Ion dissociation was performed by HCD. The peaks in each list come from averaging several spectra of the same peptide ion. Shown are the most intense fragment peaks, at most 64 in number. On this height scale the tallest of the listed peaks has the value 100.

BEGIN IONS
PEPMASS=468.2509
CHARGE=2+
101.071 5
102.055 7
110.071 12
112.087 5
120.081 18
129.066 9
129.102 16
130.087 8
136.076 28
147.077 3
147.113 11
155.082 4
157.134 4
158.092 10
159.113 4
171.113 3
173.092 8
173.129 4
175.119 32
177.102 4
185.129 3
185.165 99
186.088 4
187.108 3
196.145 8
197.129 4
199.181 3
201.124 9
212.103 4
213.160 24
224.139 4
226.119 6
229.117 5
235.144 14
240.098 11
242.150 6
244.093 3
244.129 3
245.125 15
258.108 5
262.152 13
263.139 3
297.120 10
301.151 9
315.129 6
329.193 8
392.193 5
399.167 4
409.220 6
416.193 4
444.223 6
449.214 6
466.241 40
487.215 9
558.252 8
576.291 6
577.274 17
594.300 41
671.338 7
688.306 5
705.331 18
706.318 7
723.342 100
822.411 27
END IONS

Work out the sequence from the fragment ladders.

Taking the precursor at m/z 468.2509 with its charge of 2+, we get a neutral mass of 934.487 Da.

The y series is read from the C-terminus and starts from water plus a proton (19.018):
y1 175.119: +156.101 = R
y2 262.152: +87.033 = S
y3 409.220: +147.068 = F
y4 466.241: +57.021 = G
y5 594.300: +128.059 = Q
y6 723.342: +129.042 = E
y7 822.411: +99.069 = V
MH+ minus the last y ion: 113.08 = L/I

LVEQGFSR, calculated mass 934.487 Da, is the peptide that was matched. The mass differences alone cannot distinguish L from I.

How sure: firm, 99%
Peaks accounted for:
101.071 immonium Q
102.055 immonium E
112.087 immonium R-NH3
120.081 immonium F
158.092 y1-NH3
175.119 y1
185.165 a2
186.088 QG internal
201.124 VE-CO internal
213.160 b2
229.117 VE internal
240.098 EQ-H2O internal
245.125 y2-NH3
258.108 EQ internal
262.152 y2
297.120 EQG-H2O internal
315.129 EQG internal
392.193 y3-NH3
409.220 y3
449.214 y4-NH3
466.241 y4
576.291 y5-H2O
577.274 y5-NH3
594.300 y5
705.331 y6-H2O
706.318 y6-NH3
723.342 y6
822.411 y7